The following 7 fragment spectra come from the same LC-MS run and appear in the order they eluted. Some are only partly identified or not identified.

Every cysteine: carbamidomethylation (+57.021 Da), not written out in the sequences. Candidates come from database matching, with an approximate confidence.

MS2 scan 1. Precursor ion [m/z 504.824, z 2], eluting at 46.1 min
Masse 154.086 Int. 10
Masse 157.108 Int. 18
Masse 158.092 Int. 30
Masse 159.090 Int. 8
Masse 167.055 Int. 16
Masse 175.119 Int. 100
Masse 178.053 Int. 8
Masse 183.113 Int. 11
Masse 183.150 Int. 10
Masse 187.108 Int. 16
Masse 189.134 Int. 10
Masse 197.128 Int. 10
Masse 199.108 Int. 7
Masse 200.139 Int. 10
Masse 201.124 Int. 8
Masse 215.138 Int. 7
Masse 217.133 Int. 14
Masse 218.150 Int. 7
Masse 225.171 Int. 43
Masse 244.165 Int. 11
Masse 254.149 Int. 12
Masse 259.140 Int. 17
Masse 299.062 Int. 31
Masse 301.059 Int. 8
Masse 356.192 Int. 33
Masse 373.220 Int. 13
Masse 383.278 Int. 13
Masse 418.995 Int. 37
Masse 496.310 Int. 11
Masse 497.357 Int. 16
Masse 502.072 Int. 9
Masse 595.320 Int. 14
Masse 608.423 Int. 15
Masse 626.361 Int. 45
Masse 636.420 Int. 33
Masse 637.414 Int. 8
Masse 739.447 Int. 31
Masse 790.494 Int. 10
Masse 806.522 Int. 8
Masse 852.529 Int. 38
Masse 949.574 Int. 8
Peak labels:
- y1, 175.12
- y5, 626.36
- y7, 852.53
- y3-NH3, 356.19
- b5, 636.42
- y6, 739.45
- y1-NH3, 158.09
- y1-H2O, 157.11
- y2-NH3, 259.14
- a5, 608.42
- y3, 373.22
- b3, 383.28
- internal PK[Formyl], 254.15
- precursor-NH3++, 496.31
- internal PT, 199.11
Rank 1: RILPK[Formyl]PTR
Assignment confidence: 0.90
Modifications: formylation on K5
Matched intensity: 54%
From protein: Small ribosomal subunit protein eS7 (Rps7, P62082)

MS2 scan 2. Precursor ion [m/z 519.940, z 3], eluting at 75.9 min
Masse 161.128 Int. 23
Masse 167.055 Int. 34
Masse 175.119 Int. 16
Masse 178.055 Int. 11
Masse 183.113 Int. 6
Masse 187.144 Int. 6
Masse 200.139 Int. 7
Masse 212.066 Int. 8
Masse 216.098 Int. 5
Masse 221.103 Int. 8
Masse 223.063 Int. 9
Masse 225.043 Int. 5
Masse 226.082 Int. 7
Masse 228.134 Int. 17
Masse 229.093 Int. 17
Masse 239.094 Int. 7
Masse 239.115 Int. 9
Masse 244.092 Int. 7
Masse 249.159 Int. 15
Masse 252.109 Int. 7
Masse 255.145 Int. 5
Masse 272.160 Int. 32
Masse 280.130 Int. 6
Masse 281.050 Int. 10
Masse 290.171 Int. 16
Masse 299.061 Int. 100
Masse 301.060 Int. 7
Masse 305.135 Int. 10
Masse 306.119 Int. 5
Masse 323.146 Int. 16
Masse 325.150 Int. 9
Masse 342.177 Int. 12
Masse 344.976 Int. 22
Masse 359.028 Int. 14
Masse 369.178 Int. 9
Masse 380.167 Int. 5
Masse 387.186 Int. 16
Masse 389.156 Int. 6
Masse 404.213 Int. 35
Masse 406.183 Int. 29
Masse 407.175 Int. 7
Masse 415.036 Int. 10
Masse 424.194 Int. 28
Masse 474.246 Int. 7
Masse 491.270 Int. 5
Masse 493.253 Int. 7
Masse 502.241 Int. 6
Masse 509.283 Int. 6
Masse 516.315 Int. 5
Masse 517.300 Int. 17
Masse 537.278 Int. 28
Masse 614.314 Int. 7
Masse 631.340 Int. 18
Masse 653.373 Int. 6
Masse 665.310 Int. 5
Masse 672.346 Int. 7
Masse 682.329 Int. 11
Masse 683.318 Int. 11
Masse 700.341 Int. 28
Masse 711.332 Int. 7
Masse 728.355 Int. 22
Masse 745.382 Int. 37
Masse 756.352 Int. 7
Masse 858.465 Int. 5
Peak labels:
- y6, 745.38
- y3, 404.21
- y2-H2O, 272.16
- b4-H2O, 406.18
- b6, 700.34
- b5, 537.28
- b4, 424.19
- y6-NH3, 728.36
- y5, 631.34
- internal NN, 229.09
- internal IN, 228.13
- y4, 517.30
- y2, 290.17
- b3, 323.15
- y3-NH3, 387.19
- internal INN, 342.18
- b6-NH3, 683.32
- b6-H2O, 682.33
- b3-H2O, 305.14
- internal HT, 239.12
- internal HT-H2O, 221.10
- a6, 672.35
- internal NH, 252.11
- y5-NH3, 614.31
- internal IN-CO, 200.14
- a5, 509.28
- b3-NH3, 306.12
- y7, 858.47
Rank 1: ANHTIYINNLNE[Methyl]K
Assignment confidence: 0.65
Alternatives: ANHTIYINNLNEK[Methyl] [0.25]
These differ only in where the modification sits.
From protein: U1 small nuclear ribonucleoprotein A (Snrpa, Q62189)

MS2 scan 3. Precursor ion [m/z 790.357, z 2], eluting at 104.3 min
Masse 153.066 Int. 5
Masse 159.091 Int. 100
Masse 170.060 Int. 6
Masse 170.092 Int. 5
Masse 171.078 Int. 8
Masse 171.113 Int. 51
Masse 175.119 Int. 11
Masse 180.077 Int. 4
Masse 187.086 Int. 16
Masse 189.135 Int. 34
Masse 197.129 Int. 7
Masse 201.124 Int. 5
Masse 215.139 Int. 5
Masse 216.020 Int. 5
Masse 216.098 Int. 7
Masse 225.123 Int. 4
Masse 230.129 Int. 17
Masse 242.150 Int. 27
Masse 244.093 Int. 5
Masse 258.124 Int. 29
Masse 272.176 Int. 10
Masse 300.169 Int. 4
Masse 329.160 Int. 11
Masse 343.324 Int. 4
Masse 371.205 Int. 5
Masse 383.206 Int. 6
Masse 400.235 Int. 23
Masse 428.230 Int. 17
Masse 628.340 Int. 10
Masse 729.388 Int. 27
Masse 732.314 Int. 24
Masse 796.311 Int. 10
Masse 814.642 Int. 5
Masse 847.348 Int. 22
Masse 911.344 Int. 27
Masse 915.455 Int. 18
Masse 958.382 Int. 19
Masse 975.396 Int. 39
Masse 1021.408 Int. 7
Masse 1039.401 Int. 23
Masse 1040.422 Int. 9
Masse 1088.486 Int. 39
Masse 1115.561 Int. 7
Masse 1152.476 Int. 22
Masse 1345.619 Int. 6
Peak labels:
- imm(W), 159.09
- b2, 171.11
- y8-CH4SO, 975.40
- y9-CH4SO, 1088.49
- y1, 189.14
- internal AW, 258.12
- b3, 242.15
- y7, 911.34
- y12-NH3++, 732.31
- y8, 1039.40
- a4, 400.24
- y7-CH4SO, 847.35
- y9, 1152.48
- internal AW-CO, 230.13
- b4, 428.23
- internal AAW, 329.16
- y6, 796.31
- internal WL-CO, 272.18
- internal QD-CO, 216.10
- internal QD, 244.09
- internal AWL, 371.21
- internal WL, 300.17
Rank 1: VAAWLQDSEEM[Oxidation]DR[Methyl]
Assignment confidence: 0.30
Alternatives: VAAWLQDSE[Methyl]EM[Oxidation]DR [0.20]; VAAWLQDSEE[Methyl]M[Oxidation]DR [0.20]; VAAWLQDSEEM[Oxidation]D[Methyl]R [0.15]
These differ only in where the modification sits.
From protein: Oxysterol-binding protein-related protein 6 (Osbpl6, Q8BXR9)

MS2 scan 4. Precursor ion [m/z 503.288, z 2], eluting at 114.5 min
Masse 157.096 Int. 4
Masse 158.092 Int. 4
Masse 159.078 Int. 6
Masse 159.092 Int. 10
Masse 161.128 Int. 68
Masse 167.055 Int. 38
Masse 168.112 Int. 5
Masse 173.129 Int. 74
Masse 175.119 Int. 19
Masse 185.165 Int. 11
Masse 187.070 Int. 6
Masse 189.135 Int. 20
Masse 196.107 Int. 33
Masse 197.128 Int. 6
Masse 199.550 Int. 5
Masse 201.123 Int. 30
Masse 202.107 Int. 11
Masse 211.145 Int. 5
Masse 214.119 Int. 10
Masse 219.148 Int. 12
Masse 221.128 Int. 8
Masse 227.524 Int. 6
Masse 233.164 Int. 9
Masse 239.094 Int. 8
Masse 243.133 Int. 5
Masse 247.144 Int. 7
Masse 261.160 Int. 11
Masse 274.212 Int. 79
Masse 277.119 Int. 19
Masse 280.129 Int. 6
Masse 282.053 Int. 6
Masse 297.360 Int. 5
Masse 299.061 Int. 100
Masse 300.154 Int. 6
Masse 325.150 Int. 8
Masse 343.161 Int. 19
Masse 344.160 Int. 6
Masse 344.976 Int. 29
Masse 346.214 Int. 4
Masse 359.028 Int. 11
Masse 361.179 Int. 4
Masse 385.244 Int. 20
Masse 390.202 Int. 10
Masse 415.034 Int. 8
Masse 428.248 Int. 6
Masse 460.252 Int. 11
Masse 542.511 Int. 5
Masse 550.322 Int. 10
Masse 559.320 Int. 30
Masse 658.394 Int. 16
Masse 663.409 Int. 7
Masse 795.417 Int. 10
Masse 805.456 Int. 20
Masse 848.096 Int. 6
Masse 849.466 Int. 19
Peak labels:
- a2, 173.13
- y5, 559.32
- b2, 201.12
- y7, 805.46
- y1, 175.12
- y6, 658.39
- y4, 460.25
- y3-NH3, 344.16
- y3, 361.18
- y1-NH3, 158.09
- internal FVV, 346.21
Rank 1: SLFVVVGD[Methyl]R
Assignment confidence: 0.65
Alternatives: SLFVVVGDR[Methyl] [0.20]
These differ only in where the modification sits.
From protein: RNA cytidine acetyltransferase (Nat10, Q8K224)

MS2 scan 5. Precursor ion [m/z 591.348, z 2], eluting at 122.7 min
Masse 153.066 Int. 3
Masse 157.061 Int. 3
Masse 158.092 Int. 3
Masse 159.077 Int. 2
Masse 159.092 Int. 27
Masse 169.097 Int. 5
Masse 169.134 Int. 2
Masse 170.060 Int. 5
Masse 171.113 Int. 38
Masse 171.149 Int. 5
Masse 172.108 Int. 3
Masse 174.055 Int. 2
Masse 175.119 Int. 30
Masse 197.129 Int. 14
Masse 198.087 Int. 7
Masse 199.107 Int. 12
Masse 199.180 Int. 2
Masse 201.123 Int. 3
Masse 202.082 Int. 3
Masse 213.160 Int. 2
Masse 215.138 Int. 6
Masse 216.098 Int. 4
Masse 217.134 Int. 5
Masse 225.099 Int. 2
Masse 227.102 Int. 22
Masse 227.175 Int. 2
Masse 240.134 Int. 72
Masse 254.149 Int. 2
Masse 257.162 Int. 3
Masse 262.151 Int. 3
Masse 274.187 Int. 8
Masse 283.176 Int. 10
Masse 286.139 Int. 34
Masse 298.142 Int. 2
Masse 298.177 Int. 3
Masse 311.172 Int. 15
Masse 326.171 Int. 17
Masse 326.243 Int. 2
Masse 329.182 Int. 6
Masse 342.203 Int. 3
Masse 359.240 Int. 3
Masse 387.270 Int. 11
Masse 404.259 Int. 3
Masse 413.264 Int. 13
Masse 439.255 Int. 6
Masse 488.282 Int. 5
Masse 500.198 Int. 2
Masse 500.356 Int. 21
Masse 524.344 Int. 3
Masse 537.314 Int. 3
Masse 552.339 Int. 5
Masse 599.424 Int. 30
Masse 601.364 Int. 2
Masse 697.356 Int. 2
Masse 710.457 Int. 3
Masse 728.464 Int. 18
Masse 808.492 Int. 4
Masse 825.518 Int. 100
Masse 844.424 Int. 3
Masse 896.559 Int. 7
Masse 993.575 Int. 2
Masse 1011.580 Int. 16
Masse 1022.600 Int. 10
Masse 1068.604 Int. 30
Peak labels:
- y7, 825.52
- b2, 171.11
- b3, 286.14
- y5, 599.42
- y10, 1068.60
- y1, 175.12
- internal PE, 227.10
- y4, 500.36
- y6, 728.46
- internal PEV, 326.17
- y9, 1011.58
- y7++, 413.26
- internal PE-CO, 199.11
- y3, 387.27
- y2, 274.19
- y8, 896.56
- internal PEVL, 439.26
- internal PEVLL, 552.34
- internal AP, 169.10
- y7-NH3, 808.49
- y2-NH3, 257.16
- y7-H2O++, 404.26
- y1-NH3, 158.09
- internal EVL, 342.20
- y6-H2O, 710.46
- y9-H2O, 993.58
- internal LL, 227.18
- internal VL, 213.16
- internal VLL, 326.24
- internal LL-CO, 199.18
Rank 1: LGS[Formyl]APEVLLVR
Assignment confidence: 0.90
Modifications: formylation on S3
Matched intensity: 65%
From protein: Tripartite motif-containing protein 3 (Trim3, Q9R1R2)

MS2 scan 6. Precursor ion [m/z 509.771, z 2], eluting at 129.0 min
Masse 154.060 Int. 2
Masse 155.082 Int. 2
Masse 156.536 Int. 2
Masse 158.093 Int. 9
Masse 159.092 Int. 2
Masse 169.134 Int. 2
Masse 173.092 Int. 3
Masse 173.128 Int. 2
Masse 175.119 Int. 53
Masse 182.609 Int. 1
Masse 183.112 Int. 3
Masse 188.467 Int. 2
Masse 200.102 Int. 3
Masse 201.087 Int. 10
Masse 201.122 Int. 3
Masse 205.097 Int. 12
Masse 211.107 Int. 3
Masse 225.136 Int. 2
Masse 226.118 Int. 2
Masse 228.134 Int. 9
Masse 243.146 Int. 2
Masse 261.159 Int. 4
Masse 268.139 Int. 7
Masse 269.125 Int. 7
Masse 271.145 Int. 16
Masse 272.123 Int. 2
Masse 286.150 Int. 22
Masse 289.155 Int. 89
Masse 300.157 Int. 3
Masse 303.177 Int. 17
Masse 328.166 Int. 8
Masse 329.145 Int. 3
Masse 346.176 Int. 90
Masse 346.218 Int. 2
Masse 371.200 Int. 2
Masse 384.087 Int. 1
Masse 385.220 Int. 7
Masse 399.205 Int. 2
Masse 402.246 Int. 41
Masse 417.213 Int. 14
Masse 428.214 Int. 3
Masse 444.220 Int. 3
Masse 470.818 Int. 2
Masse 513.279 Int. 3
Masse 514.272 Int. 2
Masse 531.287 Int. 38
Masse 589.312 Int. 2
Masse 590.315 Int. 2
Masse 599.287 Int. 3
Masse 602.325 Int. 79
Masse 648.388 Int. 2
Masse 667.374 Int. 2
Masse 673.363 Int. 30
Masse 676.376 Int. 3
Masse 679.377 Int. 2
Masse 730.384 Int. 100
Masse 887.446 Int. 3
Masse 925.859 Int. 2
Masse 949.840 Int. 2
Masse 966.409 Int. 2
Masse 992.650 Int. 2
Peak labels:
- y7, 730.38
- b3, 346.18
- b2, 289.16
- y5, 602.33
- y1, 175.12
- y3, 402.25
- y4, 531.29
- y6, 673.36
- y2-NH3, 286.15
- y2, 303.18
- b2-H2O, 271.15
- b4, 417.21
- internal FG, 205.10
- internal AE, 201.09
- internal VQ, 228.13
- y1-NH3, 158.09
- b3-H2O, 328.17
- y3-NH3, 385.22
- a2, 261.16
- internal AEV, 300.16
- internal GAAE, 329.15
- internal GAA, 200.10
- internal AEVQ, 428.21
- y4-H2O, 513.28
- b6-H2O, 599.29
- internal AE-CO, 173.09
- internal AAE, 272.12
- b4-H2O, 399.21
Rank 1: [Formyl]-LFGAAEVQR
Assignment confidence: 0.85
Modifications: formylation on the N-terminus
Matched intensity: 90%
From protein: Spectrin alpha chain, non-erythrocytic 1 (Sptan1, P16546)

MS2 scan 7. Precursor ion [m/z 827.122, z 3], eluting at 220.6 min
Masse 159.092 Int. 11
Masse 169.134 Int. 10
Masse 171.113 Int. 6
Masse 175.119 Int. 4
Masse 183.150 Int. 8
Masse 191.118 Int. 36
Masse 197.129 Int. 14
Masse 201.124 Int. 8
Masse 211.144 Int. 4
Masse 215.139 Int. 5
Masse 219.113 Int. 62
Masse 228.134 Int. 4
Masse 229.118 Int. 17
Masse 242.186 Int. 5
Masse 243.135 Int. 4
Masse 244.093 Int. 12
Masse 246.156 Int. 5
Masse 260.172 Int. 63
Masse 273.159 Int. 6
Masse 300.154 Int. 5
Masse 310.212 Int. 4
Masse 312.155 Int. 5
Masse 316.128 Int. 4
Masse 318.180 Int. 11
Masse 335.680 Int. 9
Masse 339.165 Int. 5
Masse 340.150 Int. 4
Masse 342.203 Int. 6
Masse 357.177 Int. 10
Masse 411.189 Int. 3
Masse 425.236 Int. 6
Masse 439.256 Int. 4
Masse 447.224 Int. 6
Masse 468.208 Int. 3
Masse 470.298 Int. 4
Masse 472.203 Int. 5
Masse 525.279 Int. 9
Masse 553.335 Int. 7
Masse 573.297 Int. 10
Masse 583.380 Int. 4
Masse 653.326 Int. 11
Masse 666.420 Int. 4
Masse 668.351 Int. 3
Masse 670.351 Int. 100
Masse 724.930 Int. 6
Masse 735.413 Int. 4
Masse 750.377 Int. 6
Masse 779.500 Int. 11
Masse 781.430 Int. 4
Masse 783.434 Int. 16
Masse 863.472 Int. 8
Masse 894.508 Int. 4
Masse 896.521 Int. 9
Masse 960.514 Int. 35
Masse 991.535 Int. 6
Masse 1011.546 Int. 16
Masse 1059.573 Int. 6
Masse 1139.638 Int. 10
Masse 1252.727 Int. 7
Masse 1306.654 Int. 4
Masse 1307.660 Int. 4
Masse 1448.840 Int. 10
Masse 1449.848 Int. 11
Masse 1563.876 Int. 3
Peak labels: none made
Rank 1: unknown

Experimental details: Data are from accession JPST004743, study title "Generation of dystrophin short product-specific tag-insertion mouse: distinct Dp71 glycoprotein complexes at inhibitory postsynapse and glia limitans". The sample was obtained from Mus musculus. The study built a mouse with a hemagglutinin (HA) tag inserted specifically into the short dystrophin product Dp71, to follow native Dp71 expression in the brain. Anti-HA pull-downs were used to find Dp71 binding partners in synaptic and glial complexes. The one run deposited comes from the tag-insertion (transgenic) mouse. Cleavage enzyme: trypsin. The spectra come from Q Exactive, and fragmentation was by HCD.